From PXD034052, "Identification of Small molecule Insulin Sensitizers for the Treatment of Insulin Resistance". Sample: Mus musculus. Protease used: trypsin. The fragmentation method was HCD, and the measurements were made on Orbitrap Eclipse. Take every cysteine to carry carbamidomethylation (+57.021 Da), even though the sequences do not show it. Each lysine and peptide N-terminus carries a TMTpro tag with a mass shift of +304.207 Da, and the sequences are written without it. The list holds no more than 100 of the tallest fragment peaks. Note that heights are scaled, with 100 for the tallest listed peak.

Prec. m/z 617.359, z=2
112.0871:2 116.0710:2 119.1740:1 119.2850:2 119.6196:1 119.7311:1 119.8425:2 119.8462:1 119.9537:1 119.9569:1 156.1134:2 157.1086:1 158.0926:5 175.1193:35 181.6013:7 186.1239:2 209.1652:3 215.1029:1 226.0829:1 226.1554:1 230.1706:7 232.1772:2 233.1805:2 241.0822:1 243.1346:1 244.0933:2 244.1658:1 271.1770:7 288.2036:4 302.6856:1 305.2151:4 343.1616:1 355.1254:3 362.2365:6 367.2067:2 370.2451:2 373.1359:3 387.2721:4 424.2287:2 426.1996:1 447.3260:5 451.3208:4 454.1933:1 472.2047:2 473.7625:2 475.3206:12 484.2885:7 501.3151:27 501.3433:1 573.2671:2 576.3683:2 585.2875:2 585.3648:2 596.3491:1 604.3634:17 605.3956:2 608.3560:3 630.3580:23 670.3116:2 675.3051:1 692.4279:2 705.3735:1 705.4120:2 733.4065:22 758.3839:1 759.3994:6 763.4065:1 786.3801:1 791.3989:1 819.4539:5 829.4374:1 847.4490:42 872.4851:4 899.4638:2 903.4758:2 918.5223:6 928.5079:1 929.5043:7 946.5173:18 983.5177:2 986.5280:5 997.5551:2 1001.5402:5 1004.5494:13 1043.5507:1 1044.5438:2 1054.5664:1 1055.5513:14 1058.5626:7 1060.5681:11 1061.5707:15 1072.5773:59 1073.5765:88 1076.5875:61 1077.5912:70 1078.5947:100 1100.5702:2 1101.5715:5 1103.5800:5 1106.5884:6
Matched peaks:
y1 175.1193
y2 288.2036
y3 387.2721
y4 501.3151
y5 630.3580
y6 759.3994
y7 872.4851
b1 362.2365
b2 475.3206
b3 604.3634
b4 733.4065
b5 847.4490
b6 946.5173
y1-H2O 157.1086
y1-NH3 158.0926
y2-NH3 271.1770
y3-NH3 370.2451
y4-NH3 484.2885
b5-H2O 829.4374
b6-H2O 928.5079
a2 447.3260
a3 576.3683
a4 705.4120
a5 819.4539
a6 918.5223
precursor-H2O^2+ 608.3560
int. ENV 343.1616
int. EEN-H2O 355.1254
int. EEN 373.1359
int. EENV 472.2047
R-NH3 immonium 112.0871
tag ion 305.2151
Best match: GIEENVLR - 99%
Mods: only the fixed ones; Calculated mass: 1232.7049 Da; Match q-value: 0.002; Protein's organism: Mus musculus; Precursor neutral mass: 1232.703 Da; Order not fixed by the main ion series: none